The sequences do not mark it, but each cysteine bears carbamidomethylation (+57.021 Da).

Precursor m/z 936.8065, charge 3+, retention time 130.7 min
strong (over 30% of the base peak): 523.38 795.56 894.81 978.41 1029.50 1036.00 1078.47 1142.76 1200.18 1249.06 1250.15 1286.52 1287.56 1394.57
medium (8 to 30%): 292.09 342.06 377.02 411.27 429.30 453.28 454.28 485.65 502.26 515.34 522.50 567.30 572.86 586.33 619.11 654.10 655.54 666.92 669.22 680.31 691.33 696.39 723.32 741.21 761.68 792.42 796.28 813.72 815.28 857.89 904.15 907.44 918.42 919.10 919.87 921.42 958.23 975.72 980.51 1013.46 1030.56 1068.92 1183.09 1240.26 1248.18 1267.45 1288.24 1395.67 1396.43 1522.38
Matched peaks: 696.39 (y6) | 795.56 (y7 +V) | 1029.50 (y9 +AY) | 515.34 (y9^2+) | 1142.76 (y10 +L) | 857.89 (y16^2+) | 1078.47 (y20^2+) | 1200.18 (y22^2+ +LM) | 1249.06 (y23^2+ +P) | 523.38 (b5) | 741.21 (b7 +MS) | 1394.57 (b13) | 723.32 (b7-H2O) | 1030.56 (y9 iso1) | 1395.67 (b13 iso1)
Putative peptide: SPQPLMSPAWSPDGSKLAYVTFESGR
Estimated confidence: high, 90%
Close rivals: none close
Modifications: none | Chemical formula: C126H190N32O39S | Explained intensity: 32% | Bonds covered: 11 of 25 | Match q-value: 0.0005 | Measured neutral mass: 2807.398 Da

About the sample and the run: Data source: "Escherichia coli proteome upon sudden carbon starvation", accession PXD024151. The biological source of the sample is Escherichia coli. Conditions of this sample: material: cells. The proteins had been digested by trypsin. MS/MS on LTQ Orbitrap Elite, fragmentation by CID. MS2 resolution: low (0.5 m/z tolerance).